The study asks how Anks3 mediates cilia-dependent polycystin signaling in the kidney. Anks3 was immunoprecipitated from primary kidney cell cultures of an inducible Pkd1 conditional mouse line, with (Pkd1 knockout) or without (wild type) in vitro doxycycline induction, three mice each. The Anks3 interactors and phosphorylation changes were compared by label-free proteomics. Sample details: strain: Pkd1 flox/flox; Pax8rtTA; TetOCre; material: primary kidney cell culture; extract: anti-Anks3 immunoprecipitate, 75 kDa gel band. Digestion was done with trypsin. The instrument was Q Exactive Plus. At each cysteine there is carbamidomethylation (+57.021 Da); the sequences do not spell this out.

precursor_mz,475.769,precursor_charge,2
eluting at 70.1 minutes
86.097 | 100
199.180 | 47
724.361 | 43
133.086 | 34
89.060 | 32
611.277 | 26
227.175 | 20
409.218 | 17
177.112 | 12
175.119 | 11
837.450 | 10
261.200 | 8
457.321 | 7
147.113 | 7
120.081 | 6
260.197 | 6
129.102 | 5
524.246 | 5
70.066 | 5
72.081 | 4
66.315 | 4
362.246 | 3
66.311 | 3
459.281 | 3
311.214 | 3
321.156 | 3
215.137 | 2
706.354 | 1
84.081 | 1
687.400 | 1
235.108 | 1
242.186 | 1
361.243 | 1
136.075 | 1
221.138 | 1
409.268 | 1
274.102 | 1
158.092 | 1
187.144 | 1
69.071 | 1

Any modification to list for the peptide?
Modifications to report: none.

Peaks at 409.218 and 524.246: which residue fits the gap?
Spacing 115.028 -> aspartate (D), residue mass 115.027.

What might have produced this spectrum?
ILISDAYR
Probability: 99%

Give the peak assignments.
86.097: immonium L/I; 136.075: immonium Y; 158.092: y1-NH3; 175.119: y1; 199.180: a2; 227.175: b2; 235.108: int(AY); 274.102: int(SDA); 321.156: y2-NH3; 409.218: y3; 524.246: y4; 611.277: y5; 706.354: y6-H2O; 724.361: y6; 837.450: y7

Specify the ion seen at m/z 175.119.
The m/z 175.119 peak is y1, meaning the last residue (R), charge 1+.

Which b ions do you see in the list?
b2.

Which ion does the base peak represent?
The ion at m/z 86.097 is immonium L/I, corresponding to the immonium ion of leucine or isoleucine.